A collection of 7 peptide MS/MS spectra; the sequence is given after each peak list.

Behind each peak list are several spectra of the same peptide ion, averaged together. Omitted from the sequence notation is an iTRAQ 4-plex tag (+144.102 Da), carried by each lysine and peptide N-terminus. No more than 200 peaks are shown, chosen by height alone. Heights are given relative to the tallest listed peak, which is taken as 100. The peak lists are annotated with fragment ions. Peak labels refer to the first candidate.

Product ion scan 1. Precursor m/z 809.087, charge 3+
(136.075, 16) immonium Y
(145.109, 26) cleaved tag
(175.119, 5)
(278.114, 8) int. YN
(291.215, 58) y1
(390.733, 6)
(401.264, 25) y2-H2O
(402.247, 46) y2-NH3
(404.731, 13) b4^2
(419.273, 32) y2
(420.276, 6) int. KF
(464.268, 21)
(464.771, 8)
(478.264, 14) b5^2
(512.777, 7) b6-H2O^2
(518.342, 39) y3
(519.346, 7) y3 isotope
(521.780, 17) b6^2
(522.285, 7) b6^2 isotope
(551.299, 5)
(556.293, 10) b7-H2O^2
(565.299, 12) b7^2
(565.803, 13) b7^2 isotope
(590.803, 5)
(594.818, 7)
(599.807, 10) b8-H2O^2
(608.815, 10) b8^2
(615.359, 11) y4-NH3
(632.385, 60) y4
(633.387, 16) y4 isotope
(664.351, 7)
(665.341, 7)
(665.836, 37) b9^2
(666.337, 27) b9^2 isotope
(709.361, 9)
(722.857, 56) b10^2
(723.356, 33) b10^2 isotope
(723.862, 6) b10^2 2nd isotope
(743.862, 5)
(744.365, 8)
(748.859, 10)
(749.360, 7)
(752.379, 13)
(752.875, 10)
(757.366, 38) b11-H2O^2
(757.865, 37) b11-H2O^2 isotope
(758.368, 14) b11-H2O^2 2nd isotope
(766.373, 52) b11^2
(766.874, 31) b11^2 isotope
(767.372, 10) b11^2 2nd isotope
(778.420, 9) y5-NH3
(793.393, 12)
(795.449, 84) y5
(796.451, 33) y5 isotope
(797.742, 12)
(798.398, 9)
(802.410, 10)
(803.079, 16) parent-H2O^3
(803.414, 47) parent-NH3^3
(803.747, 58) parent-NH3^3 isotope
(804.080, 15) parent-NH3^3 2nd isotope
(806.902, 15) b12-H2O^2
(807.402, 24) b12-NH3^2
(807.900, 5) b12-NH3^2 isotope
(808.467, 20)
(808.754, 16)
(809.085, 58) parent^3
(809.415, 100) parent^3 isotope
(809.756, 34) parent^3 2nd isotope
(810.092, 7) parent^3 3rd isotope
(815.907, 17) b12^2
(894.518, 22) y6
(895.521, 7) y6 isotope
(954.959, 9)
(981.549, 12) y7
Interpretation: YNNKFSSSNNSVYNVQK
Chance of being right: 0.99
Calculated mass: 2424.2399 Da | Share of listed intensity explained: 86% | From protein: Merozoite surface protein 1 (MSP1, Q8I0U8) | Residues the ladder does not order: Y1-K4

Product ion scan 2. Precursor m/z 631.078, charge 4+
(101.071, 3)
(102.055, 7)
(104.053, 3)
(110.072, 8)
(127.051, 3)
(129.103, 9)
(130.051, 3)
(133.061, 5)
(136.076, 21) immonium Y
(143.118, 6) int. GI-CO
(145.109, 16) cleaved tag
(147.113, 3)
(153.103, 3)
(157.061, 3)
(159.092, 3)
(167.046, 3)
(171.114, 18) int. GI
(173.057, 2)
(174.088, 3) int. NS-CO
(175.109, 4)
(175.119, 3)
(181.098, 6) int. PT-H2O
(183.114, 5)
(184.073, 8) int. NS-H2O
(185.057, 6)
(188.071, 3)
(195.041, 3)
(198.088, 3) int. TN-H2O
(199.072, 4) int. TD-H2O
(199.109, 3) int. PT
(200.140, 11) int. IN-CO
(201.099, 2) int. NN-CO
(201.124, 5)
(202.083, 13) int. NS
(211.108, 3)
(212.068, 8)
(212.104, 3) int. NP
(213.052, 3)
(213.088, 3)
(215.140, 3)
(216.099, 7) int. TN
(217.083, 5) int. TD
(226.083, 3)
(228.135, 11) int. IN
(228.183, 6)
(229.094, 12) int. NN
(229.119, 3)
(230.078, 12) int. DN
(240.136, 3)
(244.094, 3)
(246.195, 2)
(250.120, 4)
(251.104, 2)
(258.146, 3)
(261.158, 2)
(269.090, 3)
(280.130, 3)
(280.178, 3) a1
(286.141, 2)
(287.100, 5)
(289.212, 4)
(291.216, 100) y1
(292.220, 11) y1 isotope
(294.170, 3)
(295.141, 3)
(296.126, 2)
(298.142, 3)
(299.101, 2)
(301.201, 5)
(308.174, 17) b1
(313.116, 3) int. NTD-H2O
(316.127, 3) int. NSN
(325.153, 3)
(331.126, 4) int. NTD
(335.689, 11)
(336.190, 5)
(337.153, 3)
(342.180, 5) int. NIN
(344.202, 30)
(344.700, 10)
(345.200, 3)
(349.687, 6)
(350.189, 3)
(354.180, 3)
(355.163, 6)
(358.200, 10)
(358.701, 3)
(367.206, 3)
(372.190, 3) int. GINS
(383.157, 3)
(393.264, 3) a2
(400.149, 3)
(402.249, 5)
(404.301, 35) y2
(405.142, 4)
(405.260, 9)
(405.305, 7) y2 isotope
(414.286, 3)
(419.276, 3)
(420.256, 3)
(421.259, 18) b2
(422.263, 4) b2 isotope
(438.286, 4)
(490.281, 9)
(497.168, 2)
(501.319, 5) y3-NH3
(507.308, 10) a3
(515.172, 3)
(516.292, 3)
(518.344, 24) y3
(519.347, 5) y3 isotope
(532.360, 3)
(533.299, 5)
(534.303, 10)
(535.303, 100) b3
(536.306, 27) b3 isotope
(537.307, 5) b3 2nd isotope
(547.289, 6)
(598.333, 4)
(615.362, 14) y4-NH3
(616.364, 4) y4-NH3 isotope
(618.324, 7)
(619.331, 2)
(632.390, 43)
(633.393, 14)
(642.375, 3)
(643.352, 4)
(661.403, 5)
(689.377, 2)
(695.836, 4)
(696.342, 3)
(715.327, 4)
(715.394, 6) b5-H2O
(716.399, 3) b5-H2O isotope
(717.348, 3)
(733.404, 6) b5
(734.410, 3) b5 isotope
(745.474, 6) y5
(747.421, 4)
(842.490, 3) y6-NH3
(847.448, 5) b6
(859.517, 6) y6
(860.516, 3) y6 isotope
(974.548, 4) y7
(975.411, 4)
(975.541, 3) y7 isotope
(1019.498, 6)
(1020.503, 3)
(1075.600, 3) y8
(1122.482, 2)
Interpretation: YINPTNNGINSNTDNINNIK
Chance of being right: 0.99
Calculated mass: 2520.2812 Da | Share of listed intensity explained: 57% | Residues the ladder does not order: P4-T5, N7-N12, I16-N17

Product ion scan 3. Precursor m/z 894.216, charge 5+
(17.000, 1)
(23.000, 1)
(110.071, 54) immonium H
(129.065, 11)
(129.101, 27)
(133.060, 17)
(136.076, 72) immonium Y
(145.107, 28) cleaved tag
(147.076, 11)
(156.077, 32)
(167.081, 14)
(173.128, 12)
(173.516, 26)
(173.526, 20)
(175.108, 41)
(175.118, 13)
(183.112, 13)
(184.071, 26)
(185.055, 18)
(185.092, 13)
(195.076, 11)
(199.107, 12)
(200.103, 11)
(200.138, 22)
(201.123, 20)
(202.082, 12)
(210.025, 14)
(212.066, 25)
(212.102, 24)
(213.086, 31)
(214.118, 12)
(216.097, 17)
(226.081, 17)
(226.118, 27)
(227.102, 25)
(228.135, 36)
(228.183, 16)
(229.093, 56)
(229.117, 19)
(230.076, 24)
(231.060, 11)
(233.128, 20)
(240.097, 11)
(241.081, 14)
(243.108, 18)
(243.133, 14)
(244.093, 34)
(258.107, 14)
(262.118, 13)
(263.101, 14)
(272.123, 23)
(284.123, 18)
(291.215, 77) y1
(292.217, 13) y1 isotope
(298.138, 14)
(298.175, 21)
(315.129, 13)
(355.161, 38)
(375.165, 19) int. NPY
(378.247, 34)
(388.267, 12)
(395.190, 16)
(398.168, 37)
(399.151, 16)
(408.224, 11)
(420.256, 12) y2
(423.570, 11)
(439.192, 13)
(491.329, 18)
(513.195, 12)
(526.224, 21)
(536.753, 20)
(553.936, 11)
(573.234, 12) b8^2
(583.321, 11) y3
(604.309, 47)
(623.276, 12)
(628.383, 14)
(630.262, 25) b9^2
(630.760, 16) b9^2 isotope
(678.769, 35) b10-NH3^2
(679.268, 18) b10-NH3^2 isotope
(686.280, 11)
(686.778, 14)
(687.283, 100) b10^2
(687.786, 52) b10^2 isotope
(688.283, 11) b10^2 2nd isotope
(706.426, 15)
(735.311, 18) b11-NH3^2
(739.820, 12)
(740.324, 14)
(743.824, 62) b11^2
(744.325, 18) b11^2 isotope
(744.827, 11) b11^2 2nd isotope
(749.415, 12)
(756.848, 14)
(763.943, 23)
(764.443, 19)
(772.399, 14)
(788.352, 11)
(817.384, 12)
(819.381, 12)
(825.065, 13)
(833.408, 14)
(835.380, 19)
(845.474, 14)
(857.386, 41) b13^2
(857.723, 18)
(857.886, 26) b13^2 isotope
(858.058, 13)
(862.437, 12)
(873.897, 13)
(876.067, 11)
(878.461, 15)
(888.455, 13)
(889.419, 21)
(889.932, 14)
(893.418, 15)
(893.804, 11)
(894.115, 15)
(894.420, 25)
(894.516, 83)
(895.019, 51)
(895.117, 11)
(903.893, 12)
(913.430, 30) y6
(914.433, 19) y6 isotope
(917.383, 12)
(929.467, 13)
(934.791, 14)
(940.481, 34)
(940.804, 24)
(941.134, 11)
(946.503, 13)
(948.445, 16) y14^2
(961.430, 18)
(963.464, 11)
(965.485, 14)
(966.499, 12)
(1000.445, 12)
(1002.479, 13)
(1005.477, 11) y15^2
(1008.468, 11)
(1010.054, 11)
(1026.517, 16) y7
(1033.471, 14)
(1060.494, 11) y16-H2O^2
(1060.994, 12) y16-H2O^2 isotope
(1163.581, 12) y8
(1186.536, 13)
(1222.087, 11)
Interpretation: YDNHNNNENNLINPYNLEQNNQTFNQHISNEYEK
Chance of being right: 0.90
Calculated mass: 4466.0428 Da | Share of listed intensity explained: 28% | Residues the ladder does not order: Y1-E8, I12-N13, P14-Q19, N21-Q26, S29-E31

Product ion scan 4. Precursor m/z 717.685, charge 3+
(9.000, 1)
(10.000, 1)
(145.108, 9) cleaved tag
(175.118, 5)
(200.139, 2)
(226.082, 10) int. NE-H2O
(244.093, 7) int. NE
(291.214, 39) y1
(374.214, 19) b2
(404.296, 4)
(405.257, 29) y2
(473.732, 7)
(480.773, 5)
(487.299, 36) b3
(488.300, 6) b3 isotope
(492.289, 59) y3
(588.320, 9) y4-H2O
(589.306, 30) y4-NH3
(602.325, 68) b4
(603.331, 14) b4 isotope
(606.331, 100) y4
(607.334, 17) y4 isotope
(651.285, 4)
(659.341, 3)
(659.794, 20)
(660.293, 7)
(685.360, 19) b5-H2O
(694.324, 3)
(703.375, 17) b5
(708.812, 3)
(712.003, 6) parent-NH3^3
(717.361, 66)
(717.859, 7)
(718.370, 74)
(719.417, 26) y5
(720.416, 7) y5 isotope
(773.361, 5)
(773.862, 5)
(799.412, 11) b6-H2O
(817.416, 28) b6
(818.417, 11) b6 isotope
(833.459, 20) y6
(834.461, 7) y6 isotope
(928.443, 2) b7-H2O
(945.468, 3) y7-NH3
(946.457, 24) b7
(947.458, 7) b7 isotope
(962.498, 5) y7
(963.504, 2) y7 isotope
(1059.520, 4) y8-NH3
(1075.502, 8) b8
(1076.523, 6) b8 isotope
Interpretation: TQIDTNEENENLNSNK
Chance of being right: 0.99
Calculated mass: 2150.0331 Da | Share of listed intensity explained: 75% | Residues the ladder does not order: T1-Q2

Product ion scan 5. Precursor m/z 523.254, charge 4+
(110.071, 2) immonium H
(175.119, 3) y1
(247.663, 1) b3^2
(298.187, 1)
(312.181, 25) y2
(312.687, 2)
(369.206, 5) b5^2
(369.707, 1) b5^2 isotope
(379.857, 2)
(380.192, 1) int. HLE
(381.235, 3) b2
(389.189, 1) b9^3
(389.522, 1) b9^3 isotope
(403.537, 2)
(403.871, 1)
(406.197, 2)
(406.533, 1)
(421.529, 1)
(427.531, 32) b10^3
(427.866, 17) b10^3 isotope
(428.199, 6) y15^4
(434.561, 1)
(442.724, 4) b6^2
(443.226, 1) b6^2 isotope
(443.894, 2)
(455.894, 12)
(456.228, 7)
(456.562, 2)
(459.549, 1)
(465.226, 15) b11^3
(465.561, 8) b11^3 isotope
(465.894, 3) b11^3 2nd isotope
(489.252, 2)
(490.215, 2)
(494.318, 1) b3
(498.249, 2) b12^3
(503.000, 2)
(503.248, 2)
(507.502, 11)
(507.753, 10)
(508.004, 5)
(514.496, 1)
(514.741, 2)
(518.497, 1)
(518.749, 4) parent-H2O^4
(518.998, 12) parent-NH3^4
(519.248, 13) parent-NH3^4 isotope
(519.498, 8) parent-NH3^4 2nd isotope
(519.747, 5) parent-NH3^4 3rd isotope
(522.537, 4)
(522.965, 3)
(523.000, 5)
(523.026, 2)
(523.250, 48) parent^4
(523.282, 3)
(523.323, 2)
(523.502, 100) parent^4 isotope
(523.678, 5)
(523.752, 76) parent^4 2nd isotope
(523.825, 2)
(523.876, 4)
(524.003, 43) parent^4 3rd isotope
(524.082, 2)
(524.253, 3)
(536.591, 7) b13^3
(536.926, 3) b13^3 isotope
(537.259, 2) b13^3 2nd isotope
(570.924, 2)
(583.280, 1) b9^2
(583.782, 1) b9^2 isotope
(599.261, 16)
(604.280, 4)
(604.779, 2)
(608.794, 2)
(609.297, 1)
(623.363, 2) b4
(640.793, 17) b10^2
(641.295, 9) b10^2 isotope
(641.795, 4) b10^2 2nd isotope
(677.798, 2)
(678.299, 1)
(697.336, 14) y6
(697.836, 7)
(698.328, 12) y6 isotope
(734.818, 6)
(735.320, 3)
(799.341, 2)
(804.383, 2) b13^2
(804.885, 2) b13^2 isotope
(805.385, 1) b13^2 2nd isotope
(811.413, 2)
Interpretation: VHLENM[Oxidation]GSHDIVDGNHR
Chance of being right: 0.99
Calculated mass: 2088.9881 Da | Share of listed intensity explained: 77% | Residues the ladder does not order: V1-H2, G7-H9, G14-N15

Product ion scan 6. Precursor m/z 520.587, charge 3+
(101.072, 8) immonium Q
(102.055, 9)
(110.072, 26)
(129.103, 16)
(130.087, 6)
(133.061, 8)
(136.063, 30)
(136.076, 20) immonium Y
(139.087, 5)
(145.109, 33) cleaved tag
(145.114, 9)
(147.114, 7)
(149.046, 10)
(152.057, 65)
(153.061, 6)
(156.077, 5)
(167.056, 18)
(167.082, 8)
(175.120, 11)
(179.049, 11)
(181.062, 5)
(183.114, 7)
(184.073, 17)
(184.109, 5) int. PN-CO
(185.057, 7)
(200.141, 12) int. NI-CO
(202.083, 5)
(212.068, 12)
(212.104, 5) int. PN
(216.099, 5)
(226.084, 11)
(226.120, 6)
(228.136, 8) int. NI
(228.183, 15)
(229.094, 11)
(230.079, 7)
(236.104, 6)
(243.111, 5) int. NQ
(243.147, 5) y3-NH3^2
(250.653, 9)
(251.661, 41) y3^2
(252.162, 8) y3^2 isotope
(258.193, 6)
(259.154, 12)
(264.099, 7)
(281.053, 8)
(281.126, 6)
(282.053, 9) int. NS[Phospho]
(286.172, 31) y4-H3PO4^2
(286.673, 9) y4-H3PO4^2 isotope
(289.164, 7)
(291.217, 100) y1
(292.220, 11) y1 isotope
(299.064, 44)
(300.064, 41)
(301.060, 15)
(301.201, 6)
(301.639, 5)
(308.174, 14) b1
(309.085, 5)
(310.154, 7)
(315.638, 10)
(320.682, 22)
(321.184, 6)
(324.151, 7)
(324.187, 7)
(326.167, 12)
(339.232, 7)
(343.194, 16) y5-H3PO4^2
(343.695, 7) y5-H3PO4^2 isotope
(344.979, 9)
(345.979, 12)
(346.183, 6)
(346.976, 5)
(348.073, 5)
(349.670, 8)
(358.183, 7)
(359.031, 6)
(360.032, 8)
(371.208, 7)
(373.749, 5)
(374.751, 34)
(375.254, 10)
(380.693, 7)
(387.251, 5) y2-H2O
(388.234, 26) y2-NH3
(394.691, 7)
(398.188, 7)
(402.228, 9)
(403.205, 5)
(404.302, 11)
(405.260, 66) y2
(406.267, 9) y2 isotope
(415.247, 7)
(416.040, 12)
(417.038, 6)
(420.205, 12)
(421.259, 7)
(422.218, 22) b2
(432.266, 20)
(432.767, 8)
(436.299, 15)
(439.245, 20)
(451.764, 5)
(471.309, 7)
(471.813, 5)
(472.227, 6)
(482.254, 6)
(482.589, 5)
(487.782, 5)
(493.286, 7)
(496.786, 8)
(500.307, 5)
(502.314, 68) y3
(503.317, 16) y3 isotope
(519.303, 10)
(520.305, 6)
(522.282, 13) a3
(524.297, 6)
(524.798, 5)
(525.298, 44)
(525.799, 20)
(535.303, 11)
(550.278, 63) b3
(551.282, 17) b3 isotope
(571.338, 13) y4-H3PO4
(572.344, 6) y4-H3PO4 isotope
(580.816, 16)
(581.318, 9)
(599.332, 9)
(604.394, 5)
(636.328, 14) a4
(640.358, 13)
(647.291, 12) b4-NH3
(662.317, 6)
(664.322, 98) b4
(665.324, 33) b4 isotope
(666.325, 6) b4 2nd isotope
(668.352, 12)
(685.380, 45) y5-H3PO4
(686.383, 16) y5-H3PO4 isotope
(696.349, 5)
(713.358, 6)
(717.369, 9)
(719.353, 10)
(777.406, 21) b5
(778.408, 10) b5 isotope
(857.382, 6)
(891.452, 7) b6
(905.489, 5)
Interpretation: YNQNINS[Phospho]PNK
Chance of being right: 0.99
Calculated mass: 1558.7385 Da | Share of listed intensity explained: 44% | Residues the ladder does not order: none

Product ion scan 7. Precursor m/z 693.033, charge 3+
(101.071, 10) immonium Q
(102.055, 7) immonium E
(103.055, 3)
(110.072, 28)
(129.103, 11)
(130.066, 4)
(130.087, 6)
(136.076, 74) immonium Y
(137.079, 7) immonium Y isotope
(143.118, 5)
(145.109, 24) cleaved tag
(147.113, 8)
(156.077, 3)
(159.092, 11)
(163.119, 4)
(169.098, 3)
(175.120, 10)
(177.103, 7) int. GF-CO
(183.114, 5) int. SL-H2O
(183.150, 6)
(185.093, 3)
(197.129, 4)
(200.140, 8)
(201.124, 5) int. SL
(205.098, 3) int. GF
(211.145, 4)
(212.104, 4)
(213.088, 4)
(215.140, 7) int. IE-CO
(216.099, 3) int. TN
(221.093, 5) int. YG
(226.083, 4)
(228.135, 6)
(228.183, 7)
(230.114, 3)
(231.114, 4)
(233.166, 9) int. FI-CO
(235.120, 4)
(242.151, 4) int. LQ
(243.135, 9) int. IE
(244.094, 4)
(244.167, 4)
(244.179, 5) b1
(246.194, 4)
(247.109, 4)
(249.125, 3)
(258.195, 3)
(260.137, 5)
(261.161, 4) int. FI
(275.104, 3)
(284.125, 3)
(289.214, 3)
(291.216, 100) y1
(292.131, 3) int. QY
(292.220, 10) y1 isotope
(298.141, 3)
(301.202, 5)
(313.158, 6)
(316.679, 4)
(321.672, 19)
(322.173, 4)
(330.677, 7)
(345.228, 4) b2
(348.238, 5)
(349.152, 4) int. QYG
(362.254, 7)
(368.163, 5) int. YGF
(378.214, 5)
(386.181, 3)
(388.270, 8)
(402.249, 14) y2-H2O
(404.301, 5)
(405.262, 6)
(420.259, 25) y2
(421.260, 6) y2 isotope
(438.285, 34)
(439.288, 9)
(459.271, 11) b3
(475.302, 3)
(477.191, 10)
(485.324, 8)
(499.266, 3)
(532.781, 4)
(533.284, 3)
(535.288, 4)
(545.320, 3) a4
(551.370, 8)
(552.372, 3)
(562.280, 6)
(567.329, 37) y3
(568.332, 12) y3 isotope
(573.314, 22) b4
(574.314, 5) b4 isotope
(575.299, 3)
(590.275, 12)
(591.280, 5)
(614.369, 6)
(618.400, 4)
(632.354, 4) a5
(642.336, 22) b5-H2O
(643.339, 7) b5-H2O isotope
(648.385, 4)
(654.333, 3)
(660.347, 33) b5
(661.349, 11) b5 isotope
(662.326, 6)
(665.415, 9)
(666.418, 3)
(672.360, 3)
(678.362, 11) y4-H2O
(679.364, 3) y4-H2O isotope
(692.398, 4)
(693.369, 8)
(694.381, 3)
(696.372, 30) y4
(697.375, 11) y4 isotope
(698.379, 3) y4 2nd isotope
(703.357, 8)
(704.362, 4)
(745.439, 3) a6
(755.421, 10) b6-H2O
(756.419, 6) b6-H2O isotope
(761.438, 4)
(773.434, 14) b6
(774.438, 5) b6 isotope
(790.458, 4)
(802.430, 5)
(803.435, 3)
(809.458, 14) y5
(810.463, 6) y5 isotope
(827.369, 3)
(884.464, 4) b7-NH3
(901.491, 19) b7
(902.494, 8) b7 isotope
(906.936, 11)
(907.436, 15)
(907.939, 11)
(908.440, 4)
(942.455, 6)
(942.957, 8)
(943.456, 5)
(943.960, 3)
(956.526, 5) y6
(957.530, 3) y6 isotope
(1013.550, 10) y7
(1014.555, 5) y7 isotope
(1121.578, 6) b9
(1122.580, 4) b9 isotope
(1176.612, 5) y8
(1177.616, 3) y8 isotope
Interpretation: VTNNSLQYGFIEFEK
Chance of being right: 0.99
Calculated mass: 2076.0771 Da | Share of listed intensity explained: 57% | Residues the ladder does not order: none

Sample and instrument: This one is from Plasmodium falciparum. The fragments were produced by HCD.